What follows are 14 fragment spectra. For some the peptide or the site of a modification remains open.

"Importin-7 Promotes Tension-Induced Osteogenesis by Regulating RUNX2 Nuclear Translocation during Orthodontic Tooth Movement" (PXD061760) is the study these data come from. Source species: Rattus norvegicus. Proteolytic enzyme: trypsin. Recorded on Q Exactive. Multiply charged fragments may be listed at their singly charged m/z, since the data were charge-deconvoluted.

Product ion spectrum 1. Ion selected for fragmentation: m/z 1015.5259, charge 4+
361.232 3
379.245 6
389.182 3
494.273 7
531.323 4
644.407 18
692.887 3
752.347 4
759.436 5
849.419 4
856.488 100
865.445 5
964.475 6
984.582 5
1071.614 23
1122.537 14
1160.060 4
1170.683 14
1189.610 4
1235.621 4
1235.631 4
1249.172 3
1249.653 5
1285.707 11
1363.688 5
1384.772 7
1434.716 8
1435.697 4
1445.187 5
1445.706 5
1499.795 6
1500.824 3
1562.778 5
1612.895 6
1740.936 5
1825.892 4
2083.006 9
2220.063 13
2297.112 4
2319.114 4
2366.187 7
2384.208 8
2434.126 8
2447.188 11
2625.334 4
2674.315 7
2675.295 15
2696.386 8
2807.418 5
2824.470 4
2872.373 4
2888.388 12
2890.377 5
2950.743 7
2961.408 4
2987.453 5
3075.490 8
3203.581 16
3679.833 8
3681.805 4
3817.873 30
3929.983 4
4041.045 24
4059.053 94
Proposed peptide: KLHDEEIQELQAQIQEQHVQIDVDVSKPDLTAALR with a sodium ion in place of a proton (+21.982 Da); the site is not settled (prob. 90%)
Protein match: Vimentin (Vim, P31000)
Fragment annotation: [(361.232, "b3-H2O"), (379.245, "b3"), (494.273, "b4"), (531.323, "y5"), (644.407, "y6"), (692.887, "y13^2"), (752.347, "b6"), (759.436, "y7"), (856.488, "y8"), (865.445, "b7"), (984.582, "y9"), (1071.614, "y10"), (1122.537, "b9"), (1160.060, "b19^2"), (1170.683, "y11"), (1235.631, "b10"), (1285.707, "y12"), (1363.688, "b11"), (1384.772, "y13"), (1434.716, "b12"), (1445.187, "b24^2"), (1499.795, "y14"), (1562.778, "b13"), (1612.895, "y15"), (1740.936, "y16"), (2083.006, "b17"), (2220.063, "b18"), (2319.114, "b19"), (2366.187, "y21-H2O"), (2384.208, "y21"), (2447.188, "b20"), (2625.334, "y23"), (2675.295, "b22"), (2696.386, "y24"), (2807.418, "y25-NH3"), (2824.470, "y25"), (2872.373, "b24-NH3"), (3075.490, "b26"), (3203.581, "b27"), (3817.873, "y33"), (4059.053, "precursor")]

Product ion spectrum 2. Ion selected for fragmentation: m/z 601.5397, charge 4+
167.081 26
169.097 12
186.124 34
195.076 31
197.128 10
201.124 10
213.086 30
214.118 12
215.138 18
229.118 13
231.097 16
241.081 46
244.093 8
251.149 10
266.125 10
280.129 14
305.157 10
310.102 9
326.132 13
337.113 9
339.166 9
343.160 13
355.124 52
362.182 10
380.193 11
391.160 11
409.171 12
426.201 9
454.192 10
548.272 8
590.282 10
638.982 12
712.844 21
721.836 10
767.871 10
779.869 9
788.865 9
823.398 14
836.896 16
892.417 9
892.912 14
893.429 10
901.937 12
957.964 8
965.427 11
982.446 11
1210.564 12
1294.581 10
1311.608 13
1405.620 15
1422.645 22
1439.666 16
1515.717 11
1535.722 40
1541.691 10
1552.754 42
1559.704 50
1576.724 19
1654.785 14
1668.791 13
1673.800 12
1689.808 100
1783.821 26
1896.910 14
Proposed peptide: EENVEIHQTLDQTLLELNNL plus a calcium ion in place of two protons (+37.947 Da), site not determined (prob. 40%)
Fragment annotation: [(229.118, "y2-NH3"), (231.097, "a2"), (241.081, "b2-H2O"), (343.160, "y3-NH3"), (355.124, "b3-H2O"), (362.182, "internal EIH-H2O"), (380.193, "internal EIH"), (426.201, "b7^2"), (454.192, "b4-H2O"), (836.896, "y14-NH3^2"), (893.429, "y15-NH3^2"), (901.937, "y15^2"), (957.964, "y16-NH3^2"), (1210.564, "y10"), (1535.722, "y13-NH3"), (1552.754, "y13"), (1689.808, "y14")]

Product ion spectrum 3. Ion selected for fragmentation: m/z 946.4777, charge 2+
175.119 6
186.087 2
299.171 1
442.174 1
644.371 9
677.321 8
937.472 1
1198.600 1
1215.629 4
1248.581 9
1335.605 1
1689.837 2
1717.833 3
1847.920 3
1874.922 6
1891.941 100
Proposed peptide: ANLQIDQINTDLNLER with a sodium ion in place of a proton (+21.982 Da); the site is not settled (prob. 40%)
Fragment annotation: [(175.119, "y1"), (186.087, "b2"), (299.171, "b3"), (644.371, "y5"), (677.321, "b6"), (937.472, "precursor-H2O^2"), (1198.600, "y10-NH3"), (1215.629, "y10"), (1248.581, "b11"), (1335.605, "y11-NH3"), (1689.837, "y14-NH3"), (1717.833, "b15"), (1891.941, "precursor")]

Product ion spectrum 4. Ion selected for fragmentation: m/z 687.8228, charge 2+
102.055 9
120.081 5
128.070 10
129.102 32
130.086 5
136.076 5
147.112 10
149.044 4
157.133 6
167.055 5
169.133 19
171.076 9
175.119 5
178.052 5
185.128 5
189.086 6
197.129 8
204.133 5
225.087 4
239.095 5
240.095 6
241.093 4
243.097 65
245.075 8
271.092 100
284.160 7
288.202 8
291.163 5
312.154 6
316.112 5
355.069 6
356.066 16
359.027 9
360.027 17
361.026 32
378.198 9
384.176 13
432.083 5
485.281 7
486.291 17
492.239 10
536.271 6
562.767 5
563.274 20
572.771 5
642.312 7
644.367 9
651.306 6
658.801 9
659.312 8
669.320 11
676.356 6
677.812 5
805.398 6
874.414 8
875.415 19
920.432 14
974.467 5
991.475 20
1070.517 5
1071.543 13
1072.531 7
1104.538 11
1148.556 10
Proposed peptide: [Delta:H(2)C(2)]-DELADEIANSSGK (prob. 85%)
Mods: an acetaldehyde adduct on the N-terminus; Explained intensity: 50%; Protein match: Myosin-9 (Myh9, Q62812)
Fragment annotation: [(102.055, "Imm-E"), (129.102, "y1-H2O"), (130.086, "y1-NH3"), (147.112, "y1"), (157.133, "internal LA-CO"), (185.128, "internal LA"), (204.133, "y2"), (243.097, "a2"), (245.075, "internal DE"), (271.092, "b2"), (291.163, "y3"), (316.112, "internal ADE"), (378.198, "y4"), (384.176, "b3"), (492.239, "y5"), (563.274, "y6"), (676.356, "y7"), (805.398, "y8"), (920.432, "y9"), (991.475, "y10"), (1104.538, "y11")]

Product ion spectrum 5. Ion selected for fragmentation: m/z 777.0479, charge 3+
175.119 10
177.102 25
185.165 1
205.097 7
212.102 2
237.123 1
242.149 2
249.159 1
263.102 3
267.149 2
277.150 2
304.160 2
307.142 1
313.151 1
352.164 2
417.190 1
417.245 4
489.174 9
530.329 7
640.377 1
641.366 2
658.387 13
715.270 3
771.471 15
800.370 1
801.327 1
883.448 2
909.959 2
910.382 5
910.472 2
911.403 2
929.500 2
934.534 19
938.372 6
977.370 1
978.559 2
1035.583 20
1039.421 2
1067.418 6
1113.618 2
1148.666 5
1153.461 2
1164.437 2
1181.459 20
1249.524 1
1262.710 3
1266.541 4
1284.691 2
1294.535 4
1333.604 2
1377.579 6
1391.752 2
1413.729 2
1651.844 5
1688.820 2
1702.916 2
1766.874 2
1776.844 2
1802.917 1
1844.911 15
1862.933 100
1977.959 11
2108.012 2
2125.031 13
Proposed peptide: no reliable match

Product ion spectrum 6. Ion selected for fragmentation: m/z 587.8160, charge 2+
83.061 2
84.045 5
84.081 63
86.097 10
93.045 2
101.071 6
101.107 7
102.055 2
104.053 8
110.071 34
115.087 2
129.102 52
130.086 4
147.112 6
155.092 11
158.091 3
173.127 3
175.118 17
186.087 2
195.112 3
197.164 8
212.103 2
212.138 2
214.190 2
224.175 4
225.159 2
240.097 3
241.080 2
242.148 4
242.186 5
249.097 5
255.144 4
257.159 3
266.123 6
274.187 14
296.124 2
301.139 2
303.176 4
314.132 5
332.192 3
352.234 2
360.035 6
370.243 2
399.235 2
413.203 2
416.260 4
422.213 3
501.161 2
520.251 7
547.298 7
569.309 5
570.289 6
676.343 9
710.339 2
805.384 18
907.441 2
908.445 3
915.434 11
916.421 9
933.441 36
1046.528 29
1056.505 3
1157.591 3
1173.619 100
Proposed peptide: KLQEEMLQR (prob. 99%)
Mods: none; Formula: C49H87N15O16S; Explained intensity: 45%; Protein match: Vimentin (Vim, P31000)
Fragment annotation: [(84.045, "Imm-E-H2O"), (84.081, "Imm-K-NH3"), (86.097, "Imm-L/I"), (101.071, "Imm-Q"), (101.107, "a1"), (102.055, "Imm-E"), (104.053, "Imm-M"), (158.091, "y1-NH3"), (175.118, "y1"), (214.190, "a2"), (224.175, "b2-H2O"), (225.159, "b2-NH3"), (242.186, "b2"), (303.176, "y2"), (352.234, "b3-H2O"), (370.243, "b3"), (399.235, "y3-NH3"), (416.260, "y3"), (547.298, "y4"), (676.343, "y5"), (805.384, "y6"), (915.434, "y7-H2O"), (916.421, "y7-NH3"), (933.441, "y7"), (1046.528, "y8")]

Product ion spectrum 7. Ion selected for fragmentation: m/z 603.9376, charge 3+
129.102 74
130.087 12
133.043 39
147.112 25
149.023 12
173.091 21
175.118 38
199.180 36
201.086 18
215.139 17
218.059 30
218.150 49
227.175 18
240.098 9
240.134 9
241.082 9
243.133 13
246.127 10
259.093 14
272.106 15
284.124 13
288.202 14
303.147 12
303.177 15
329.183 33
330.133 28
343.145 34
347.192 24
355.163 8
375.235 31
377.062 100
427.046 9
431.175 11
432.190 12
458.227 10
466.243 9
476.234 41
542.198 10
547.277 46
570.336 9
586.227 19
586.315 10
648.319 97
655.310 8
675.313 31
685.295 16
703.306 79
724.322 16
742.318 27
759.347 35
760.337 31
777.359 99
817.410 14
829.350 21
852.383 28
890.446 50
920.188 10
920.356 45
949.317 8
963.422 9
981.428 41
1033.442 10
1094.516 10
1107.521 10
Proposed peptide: [Carbamyl]-KMEDGVGC[Carbamidomethyl]LETAEEAK (prob. 85%)
Mods: carbamylation on the N-terminus and carbamidomethylation on C8; Formula: C72H120N20O30S2; Explained intensity: 58%; Protein match: Myosin-9 (Myh9, Q62812)
Fragment annotation: [(129.102, "y1-H2O"), (130.087, "y1-NH3"), (133.043, "Imm-C(cam)"), (147.112, "y1"), (173.091, "internal TA"), (201.086, "internal AE"), (215.139, "internal LE-CO"), (218.059, "internal GC[Carbamidomethyl]"), (218.150, "y2"), (241.082, "internal EE-H2O"), (243.133, "internal LE"), (259.093, "internal EE"), (303.147, "b2"), (329.183, "y3-H2O"), (347.192, "y3"), (431.175, "internal ETAE"), (432.190, "b3"), (458.227, "y4-H2O"), (476.234, "y4"), (586.227, "b5-H2O"), (648.319, "y6"), (675.313, "a6"), (685.295, "b6-H2O"), (703.306, "b6"), (742.318, "b7-H2O"), (759.347, "y7-H2O"), (777.359, "y7"), (890.446, "y8"), (920.356, "b8"), (1033.442, "b9")]

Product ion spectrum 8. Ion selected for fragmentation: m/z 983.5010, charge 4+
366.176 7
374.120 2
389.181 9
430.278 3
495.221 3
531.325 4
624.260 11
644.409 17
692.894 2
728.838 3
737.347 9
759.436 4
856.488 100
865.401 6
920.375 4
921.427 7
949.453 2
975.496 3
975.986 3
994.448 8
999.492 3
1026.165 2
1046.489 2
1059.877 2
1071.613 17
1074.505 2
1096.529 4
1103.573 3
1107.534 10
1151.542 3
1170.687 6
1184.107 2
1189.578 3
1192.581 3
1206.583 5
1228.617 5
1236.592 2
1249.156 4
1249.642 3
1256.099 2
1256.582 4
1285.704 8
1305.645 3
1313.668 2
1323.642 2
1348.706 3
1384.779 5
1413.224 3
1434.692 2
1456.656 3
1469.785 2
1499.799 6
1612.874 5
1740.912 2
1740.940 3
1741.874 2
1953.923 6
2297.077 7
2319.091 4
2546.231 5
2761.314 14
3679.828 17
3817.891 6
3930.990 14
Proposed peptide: LHDEEIQELQAQIQEQHVQIDVDVSKPDLTAALR plus a sodium ion in place of a proton (+21.982 Da), site not determined (prob. 90%)
Protein match: Vimentin (Vim, P31000)
Fragment annotation: [(366.176, "b3"), (374.120, "internal DEE"), (430.278, "y4"), (495.221, "b4"), (531.325, "y5"), (624.260, "b5"), (644.409, "y6"), (692.894, "y13^2"), (737.347, "b6"), (759.436, "y7"), (856.488, "y8"), (865.401, "b7"), (994.448, "b8"), (1046.489, "b17^2"), (1071.613, "y10"), (1096.529, "b28^3"), (1107.534, "b9"), (1151.542, "b19-NH3^2"), (1170.687, "y11"), (1184.107, "y21-NH3^2"), (1249.156, "y22^2"), (1285.704, "y12"), (1323.642, "b22^2"), (1348.706, "y24^2"), (1384.779, "y13"), (1434.692, "b12"), (1499.799, "y14"), (1612.874, "y15"), (1740.940, "y16"), (2319.091, "b19"), (2761.314, "b23"), (3817.891, "y33"), (3930.990, "precursor")]

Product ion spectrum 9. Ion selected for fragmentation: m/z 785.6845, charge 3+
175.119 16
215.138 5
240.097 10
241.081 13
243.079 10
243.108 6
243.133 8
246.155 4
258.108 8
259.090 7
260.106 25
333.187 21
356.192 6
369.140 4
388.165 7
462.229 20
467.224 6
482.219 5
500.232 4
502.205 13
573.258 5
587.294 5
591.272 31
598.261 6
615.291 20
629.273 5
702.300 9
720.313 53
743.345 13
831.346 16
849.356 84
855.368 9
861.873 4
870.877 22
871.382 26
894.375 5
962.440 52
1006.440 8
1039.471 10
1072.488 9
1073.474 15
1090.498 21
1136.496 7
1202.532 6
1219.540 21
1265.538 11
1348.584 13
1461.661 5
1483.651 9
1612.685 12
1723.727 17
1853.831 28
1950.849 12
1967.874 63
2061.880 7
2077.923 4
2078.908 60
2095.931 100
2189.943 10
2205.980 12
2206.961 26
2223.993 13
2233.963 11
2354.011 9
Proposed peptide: MQQNIQELEEQLEEEESAR and a sodium ion in place of a proton (+21.982 Da), position not fixed by the fragments (prob. 90%)
Protein match: Myosin-9 (Myh9, Q62812)
Fragment annotation: [(175.119, "y1"), (215.138, "internal LE-CO"), (240.097, "internal EQ-H2O"), (241.081, "internal EE-H2O"), (243.079, "b2-NH3"), (243.108, "internal QN"), (243.133, "internal LE"), (246.155, "y2"), (258.108, "internal EQ"), (259.090, "internal EE"), (260.106, "b2"), (333.187, "y3"), (356.192, "internal QNI"), (388.165, "b3"), (462.229, "y4"), (500.232, "internal LEEQ"), (502.205, "b4"), (573.258, "y5-H2O"), (587.294, "a5"), (591.272, "y5"), (598.261, "b5-NH3"), (615.291, "b5"), (702.300, "y6-H2O"), (720.313, "y6"), (743.345, "b6"), (831.346, "y7-H2O"), (849.356, "y7"), (861.873, "y14-H2O^2"), (870.877, "y14^2"), (871.382, "y14^2 M+1"), (894.375, "b7"), (962.440, "y8"), (1039.471, "y17-H2O^2"), (1072.488, "y9-H2O"), (1073.474, "y9-NH3"), (1090.498, "y9"), (1136.496, "b9"), (1219.540, "y10"), (1265.538, "b10"), (1348.584, "y11"), (1461.661, "y12"), (1612.685, "y13"), (1723.727, "y14-NH3"), (1853.831, "y15"), (1950.849, "y16-NH3"), (1967.874, "y16"), (2077.923, "y17-H2O"), (2078.908, "y17-NH3"), (2095.931, "y17"), (2205.980, "y18-H2O"), (2206.961, "y18-NH3"), (2223.993, "y18")]

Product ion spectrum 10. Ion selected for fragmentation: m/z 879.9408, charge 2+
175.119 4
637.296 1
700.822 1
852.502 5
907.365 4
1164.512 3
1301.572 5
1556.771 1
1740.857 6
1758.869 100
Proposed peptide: AAAGELQEDSGLHVLAR, carrying a sodium ion in place of a proton (+21.982 Da) at an undetermined site (prob. 40%)
Fragment annotation: [(175.119, "y1"), (700.822, "b14^2"), (852.502, "y8"), (907.365, "b9"), (1164.512, "b12"), (1301.572, "b13"), (1758.869, "precursor")]

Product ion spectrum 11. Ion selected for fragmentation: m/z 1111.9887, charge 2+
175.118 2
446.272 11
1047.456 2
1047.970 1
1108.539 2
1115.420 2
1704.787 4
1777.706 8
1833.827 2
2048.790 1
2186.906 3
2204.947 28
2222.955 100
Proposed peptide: EMEENFALEAANYQDTIGR, carrying a sodium ion in place of a proton (+21.982 Da) at an undetermined site (prob. 40%)
Fragment annotation: [(175.118, "y1"), (446.272, "y4"), (1047.456, "y18^2"), (1108.539, "y10"), (1115.420, "b9"), (1704.787, "y15"), (1777.706, "b15"), (1833.827, "y16"), (2222.955, "precursor")]

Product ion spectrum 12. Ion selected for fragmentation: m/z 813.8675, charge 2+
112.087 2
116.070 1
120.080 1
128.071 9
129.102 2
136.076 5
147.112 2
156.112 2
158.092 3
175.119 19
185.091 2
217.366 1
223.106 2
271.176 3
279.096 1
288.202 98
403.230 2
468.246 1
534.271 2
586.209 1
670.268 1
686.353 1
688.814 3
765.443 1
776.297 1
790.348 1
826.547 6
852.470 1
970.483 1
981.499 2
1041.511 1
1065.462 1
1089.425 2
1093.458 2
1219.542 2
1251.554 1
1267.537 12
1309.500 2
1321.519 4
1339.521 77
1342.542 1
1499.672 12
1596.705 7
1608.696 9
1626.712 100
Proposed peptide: YSPSEAGLHEMDIR + a sodium ion in place of a proton (+21.982 Da) (site open) (prob. 90%)
Protein match: Filamin A (Flna, A0A8I5ZV49)
Fragment annotation: [(112.087, "Imm-R-NH3"), (136.076, "Imm-Y"), (158.092, "y1-NH3"), (175.119, "y1"), (185.091, "internal SP"), (223.106, "a2"), (271.176, "y2-NH3"), (288.202, "y2"), (403.230, "y3"), (534.271, "y4"), (586.209, "b5"), (670.268, "b12^2"), (688.814, "y12^2"), (970.483, "y8"), (1041.511, "y9"), (1065.462, "a10"), (1093.458, "b10"), (1321.519, "b12-H2O"), (1339.521, "b12"), (1626.712, "precursor")]

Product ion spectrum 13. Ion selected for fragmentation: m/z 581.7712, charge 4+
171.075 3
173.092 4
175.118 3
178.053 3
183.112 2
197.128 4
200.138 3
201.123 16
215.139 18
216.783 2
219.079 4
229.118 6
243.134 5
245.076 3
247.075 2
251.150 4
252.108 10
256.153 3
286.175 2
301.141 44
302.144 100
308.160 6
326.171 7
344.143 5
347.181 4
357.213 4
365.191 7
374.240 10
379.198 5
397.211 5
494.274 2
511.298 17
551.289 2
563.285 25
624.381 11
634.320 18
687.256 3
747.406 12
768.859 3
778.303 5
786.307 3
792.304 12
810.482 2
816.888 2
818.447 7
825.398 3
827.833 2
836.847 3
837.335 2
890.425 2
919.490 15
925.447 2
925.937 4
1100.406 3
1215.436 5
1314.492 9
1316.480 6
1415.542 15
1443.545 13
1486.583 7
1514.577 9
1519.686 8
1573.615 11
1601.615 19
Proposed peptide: VEDMAELTC[Carbamidomethyl]LNEASVLHNLK with a potassium ion in place of a proton (+37.956 Da); the site is not settled (prob. 90%)
Fragment annotation: [(201.123, "a2"), (229.118, "b2"), (256.153, "y4^2"), (344.143, "b3"), (357.213, "y3-NH3"), (365.191, "internal LHN"), (374.240, "y3"), (494.274, "y4-NH3"), (511.298, "y4"), (624.381, "y5"), (768.859, "y13^2"), (810.482, "y7"), (816.888, "y14-NH3^2"), (825.398, "y14^2"), (925.447, "y16^2"), (1443.545, "b12"), (1486.583, "a13"), (1514.577, "b13"), (1519.686, "y13-NH3"), (1573.615, "a14"), (1601.615, "b14")]

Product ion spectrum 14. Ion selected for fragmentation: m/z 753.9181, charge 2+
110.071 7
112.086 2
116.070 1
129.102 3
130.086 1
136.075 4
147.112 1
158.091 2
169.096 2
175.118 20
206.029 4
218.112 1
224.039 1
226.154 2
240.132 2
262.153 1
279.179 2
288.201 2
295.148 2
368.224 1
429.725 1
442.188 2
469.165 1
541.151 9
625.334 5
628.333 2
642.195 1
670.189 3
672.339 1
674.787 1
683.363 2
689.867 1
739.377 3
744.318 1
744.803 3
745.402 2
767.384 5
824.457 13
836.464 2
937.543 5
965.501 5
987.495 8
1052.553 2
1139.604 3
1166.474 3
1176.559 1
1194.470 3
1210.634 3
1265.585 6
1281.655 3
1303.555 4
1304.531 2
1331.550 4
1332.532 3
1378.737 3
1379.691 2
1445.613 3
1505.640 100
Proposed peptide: KPAASDLPVPAEGVR (prob. 99%)
Mods: none; Formula: C66H111N19O21; Explained intensity: 26%; Protein match: Non-muscle caldesmon (Cald1, Q62736)
Fragment annotation: [(112.086, "Imm-R-NH3"), (158.091, "y1-NH3"), (175.118, "y1"), (226.154, "b2"), (240.132, "internal PAA"), (279.179, "b3-H2O"), (368.224, "b4"), (442.188, "internal PAASD"), (628.333, "y6"), (683.363, "b7"), (689.867, "y14^2"), (745.402, "precursor-NH3^2"), (824.457, "y8"), (937.543, "y9"), (1052.553, "y10"), (1139.604, "y11"), (1210.634, "y12"), (1281.655, "y13"), (1378.737, "y14")]